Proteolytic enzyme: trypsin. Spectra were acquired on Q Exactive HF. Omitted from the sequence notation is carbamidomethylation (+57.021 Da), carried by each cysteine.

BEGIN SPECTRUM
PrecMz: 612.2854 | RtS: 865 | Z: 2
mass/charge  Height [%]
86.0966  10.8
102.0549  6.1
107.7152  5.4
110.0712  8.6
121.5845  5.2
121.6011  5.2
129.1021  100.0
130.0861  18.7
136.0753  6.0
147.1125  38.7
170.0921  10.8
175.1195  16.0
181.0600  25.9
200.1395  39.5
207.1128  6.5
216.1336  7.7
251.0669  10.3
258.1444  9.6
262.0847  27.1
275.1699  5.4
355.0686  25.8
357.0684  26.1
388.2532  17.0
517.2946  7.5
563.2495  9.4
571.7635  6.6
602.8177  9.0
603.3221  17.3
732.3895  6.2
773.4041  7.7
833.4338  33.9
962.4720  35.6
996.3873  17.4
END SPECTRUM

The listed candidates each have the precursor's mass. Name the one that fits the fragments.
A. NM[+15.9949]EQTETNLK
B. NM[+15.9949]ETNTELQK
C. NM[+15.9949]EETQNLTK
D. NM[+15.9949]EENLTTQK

B
Count the b and y ions that match: 4 for A, 8 for B, 4 for C and 5 for D.

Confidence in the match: almost certain
Peak annotations: imm. L/I at 86.0966 | imm. E at 102.0549 | y1-H2O at 129.1021 | y1-NH3 at 130.0861 | y1 at 147.1125 | y2-NH3 at 258.1444 | b2 at 262.0847 | y2 at 275.1699 | y3 at 388.2532 | y4 at 517.2946 | y6 at 732.3895 | y7 at 833.4338 | y8 at 962.4720